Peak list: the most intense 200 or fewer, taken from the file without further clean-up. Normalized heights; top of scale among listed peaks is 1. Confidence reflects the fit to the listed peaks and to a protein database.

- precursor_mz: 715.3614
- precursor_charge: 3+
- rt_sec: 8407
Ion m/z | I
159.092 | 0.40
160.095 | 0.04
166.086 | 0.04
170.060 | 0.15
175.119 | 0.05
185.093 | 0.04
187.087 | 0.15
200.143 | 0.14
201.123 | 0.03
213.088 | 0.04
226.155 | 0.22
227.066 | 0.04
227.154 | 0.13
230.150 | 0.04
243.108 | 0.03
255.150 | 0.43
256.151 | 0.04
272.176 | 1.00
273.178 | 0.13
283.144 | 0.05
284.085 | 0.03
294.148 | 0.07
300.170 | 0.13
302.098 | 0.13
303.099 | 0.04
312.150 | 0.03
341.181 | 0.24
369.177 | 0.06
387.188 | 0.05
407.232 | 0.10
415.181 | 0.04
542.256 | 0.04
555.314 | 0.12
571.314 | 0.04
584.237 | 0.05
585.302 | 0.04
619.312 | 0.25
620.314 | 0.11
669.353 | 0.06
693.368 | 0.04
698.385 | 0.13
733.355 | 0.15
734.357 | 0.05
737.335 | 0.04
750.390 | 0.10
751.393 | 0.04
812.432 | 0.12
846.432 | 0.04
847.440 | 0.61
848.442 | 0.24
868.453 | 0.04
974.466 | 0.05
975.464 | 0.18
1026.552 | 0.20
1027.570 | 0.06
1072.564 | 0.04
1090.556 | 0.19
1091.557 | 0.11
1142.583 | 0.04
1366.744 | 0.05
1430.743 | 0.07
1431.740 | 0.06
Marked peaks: y2 at 294.148, y3 at 407.232, y5 at 619.312, y6 at 733.355, y7 at 846.432, y9 at 1090.556, y12 at 1430.743, b2 at 300.170, y2-CH4SO at 230.150, y5-CH4SO at 555.314, y6-CH4SO at 669.353, y12-CH4SO at 1366.744, a2 at 272.176, internal-EDG-H2O at 284.085, internal-EDG at 302.098, internal-PKD at 341.181, internal-IEDG at 415.181, internal-PKDPF at 585.302, internal-PKDPFL at 698.385, W immonium at 159.092, W immonium M+1 at 160.095, a2 M+1 at 273.178, internal-EDG M+1 at 303.099, y5 M+1 at 620.314, y6 M+1 at 734.357, y9 M+1 at 1091.557, y12 M+1 at 1431.740
Top candidate: WIEDGIPKDPFLNPDLM[Oxidation]K, probability 0.90
Mods: oxidation on M17; Calculated monoisotopic mass: 2143.0660 Da; Share of listed intensity explained: 51%; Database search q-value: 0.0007; Protein's organism: Mus musculus; Neutral mass: 2143.062 Da

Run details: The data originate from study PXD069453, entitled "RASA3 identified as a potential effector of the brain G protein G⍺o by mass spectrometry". Organism of origin: Mus musculus. The sample: material: whole brain lysate immunoprecipitate; treatment: anti-Gαo IP, GDP; dose: 100 µM nucleotide; extract: gel plug in-gel tryptic digest. The digestion used trypsin. Instrument for these spectra: Q Exactive Plus.